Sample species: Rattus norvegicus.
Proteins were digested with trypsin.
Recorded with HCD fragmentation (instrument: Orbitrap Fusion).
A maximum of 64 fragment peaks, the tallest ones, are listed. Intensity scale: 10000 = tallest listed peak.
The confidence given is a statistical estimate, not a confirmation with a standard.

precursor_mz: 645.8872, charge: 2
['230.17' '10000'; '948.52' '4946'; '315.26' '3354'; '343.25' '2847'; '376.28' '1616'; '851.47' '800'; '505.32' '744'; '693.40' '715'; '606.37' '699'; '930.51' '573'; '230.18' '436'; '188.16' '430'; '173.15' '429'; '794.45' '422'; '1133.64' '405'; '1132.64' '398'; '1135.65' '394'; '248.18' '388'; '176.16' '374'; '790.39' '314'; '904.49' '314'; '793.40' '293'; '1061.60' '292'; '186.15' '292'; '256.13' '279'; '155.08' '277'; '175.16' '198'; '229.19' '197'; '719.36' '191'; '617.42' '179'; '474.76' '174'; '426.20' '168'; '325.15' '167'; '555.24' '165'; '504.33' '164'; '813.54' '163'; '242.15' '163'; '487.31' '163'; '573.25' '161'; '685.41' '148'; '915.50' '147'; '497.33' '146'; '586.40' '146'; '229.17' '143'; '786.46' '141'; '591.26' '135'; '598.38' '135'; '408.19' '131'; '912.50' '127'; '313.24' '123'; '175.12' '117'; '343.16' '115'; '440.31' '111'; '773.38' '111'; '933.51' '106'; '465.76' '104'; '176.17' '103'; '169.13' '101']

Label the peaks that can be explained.
376.28 -> y1+ +K[TMT6plex], 505.32 -> y2+ +E, 606.37 -> y3+ +T, 693.40 -> y4+ +S, 794.45 -> y5+ +T, 851.47 -> y6+ +G, 948.52 -> y7+ +P, 474.76 -> y7++, 343.25 -> b1+ +[TMT6plex]-L, 440.31 -> b2+ +P, 497.33 -> b3+ +G, 598.38 -> b4+ +T, 685.41 -> b5+ +S, 786.46 -> b6+ +T, 915.50 -> b7+ +E, 487.31 -> y2-H2O+, 930.51 -> y7-H2O+, 465.76 -> y7-H2O++, 315.26 -> a1+, 155.08 -> internal PG, 256.13 -> internal PGT, 343.16 -> internal PGTS, 573.25 -> internal PGTSTE, 230.17 -> cleaved tag

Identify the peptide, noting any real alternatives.
[TMT6plex]-LPGTSTEK[TMT6plex]
Posterior probability: 0.99

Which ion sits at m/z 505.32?
The peak at m/z 505.32 is the ion y2+, which here means the last 2 residues (EK), charge 1+.

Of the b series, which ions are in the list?
b1, b2, b3, b4, b5, b6 and b7.

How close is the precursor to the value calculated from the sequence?
The deviation from the calculated m/z of 645.8871 is +0.1 ppm.